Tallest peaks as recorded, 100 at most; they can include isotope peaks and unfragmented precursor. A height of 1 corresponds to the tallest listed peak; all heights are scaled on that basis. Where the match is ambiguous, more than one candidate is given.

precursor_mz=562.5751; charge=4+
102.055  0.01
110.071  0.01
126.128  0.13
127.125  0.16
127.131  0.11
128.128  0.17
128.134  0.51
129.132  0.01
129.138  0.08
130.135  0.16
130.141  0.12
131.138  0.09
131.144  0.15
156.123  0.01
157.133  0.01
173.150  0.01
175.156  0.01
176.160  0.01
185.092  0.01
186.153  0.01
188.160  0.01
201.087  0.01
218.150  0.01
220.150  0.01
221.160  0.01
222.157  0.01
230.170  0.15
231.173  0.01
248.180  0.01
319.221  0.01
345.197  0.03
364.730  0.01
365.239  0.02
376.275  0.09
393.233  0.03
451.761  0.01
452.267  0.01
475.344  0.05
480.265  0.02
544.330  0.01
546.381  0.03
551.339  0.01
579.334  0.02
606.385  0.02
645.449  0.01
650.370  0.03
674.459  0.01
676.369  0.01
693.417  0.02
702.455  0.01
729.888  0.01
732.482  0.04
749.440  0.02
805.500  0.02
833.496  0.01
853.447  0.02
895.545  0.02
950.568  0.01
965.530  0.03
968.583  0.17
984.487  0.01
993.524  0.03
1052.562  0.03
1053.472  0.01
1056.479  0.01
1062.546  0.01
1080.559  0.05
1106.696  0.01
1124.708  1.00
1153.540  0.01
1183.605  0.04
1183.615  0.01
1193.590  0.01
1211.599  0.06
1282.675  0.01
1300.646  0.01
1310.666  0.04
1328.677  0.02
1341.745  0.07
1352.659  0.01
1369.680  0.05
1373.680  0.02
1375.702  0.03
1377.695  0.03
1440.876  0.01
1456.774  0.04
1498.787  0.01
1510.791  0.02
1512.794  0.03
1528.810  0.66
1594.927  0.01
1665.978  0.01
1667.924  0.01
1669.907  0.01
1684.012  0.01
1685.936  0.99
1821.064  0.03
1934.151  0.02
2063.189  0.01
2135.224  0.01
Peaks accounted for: 376.275 -> y1 +K(tmt), 1440.876 -> y11, 1684.012 -> y13 +SR, 1821.064 -> y14 +H, 1934.151 -> y15 +I, 2063.189 -> y16 +E, 185.092 -> b2 +(ac)-AA, 833.496 -> y13-H2O++, 102.055 -> immonium E, 110.071 -> immonium H, 230.170 -> cleaved tag, 126.128 -> reporter, 127.125 -> reporter, 127.131 -> reporter, 128.128 -> reporter, 128.134 -> reporter, 129.132 -> reporter, 129.138 -> reporter, 130.135 -> reporter, 130.141 -> reporter, 131.138 -> reporter, 131.144 -> reporter, 231.173 -> cleaved tag iso1
Sequence: (ac)-AAEIHSRPQSSRPVLLSK(tmt)
How sure: 90%
Competing matches: none found
Calculated mass: 2246.2698 Da
Intensity explained: 33%
Bonds covered: 6 of 17
Protein match: WD repeat and FYVE domain-containing protein 1 (WDFY1, Q8IWB7)
Protein positions: 2-19
Protein's organism: Homo sapiens

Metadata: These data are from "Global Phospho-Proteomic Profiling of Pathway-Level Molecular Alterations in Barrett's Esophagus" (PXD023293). The sample is from Homo sapiens. Experimental condition: material: esophageal biopsy; multiplexed: Barrett's esophagus, paired adjacent normal and non-Barrett's control biopsies. Proteins were proteolysed with trypsin. Analysis was carried out on Q Exactive HF-X. Note that fragments of known charge are reported as if singly charged.